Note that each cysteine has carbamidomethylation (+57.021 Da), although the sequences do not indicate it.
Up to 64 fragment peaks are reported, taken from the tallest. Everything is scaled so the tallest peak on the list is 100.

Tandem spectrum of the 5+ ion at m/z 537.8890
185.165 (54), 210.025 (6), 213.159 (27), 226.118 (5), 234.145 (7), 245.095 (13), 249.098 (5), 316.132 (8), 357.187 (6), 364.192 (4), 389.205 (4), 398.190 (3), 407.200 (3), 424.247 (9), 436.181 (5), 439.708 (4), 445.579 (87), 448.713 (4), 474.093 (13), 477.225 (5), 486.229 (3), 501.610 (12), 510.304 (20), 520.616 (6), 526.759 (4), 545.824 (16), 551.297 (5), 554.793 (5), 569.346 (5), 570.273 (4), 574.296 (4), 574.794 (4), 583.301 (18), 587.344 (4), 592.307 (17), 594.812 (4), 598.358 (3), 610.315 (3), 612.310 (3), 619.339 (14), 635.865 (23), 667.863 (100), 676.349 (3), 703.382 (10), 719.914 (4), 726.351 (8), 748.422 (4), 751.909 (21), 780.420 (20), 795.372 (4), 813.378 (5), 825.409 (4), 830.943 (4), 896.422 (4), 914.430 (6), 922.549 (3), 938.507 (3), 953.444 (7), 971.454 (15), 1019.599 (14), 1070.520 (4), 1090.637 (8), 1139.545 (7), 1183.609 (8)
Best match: IVAERPGTNSTGPAPM(+15.99)APPRAPGPLSK
Estimated confidence: 0.99
Modifications: oxidation on M16
Chemical formula: C116H193N35O36S
Calculated monoisotopic mass: 2684.4068 Da
Intensity explained: 78%
Cleavages seen: 14 of 26
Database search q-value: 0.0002
Protein: Transcription intermediary factor 1-beta (TRIM28, Q13263)
Order not fixed by the main ion series: I1-V2, A3-R5, P6-N9, P19-A21, P22-L25, S26-K27
Peak labels: {"y2": 234.145, "y6": 598.358, "y9": 922.549, "y10": 1019.599, "y10(2+)": 510.304, "y11": 1090.637, "y11(2+)": 545.824, "y12(2+)": 619.339, "y13(2+)": 667.863, "y13(3+)": 445.579, "y14(2+)": 703.382, "y15(2+)": 751.909, "y15(3+)": 501.610, "y16(2+)": 780.420, "y16(3+)": 520.616, "y17(2+)": 830.943, "y18(3+)": 583.301, "b2": 213.159, "b5": 569.346, "b9": 938.507, "b12": 1183.609, "b12(2+)": 592.307, "b14(2+)": 676.349, "y12-CH4SO(2+)": 587.344, "y13-CH4SO(2+)": 635.865, "y15-CH4SO(2+)": 719.914, "y16-CH4SO(2+)": 748.422, "b11-H2O(2+)": 554.793, "b17-NH3(2+)": 825.409, "a2": 185.165, "internal-GPA": 226.118, "internal-PM(+15.99)": 245.095, "internal-APM(+15.99)": 316.132, "internal-AER": 357.187}

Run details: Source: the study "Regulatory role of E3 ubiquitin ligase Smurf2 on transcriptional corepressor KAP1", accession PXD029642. Sample origin: Homo sapiens. Sample details: strain: HEK293T; material: cells; genotype: FLAG-KAP1 overexpression. Protease used: trypsin. Acquisition details: instrument Q Exactive, fragmentation HCD.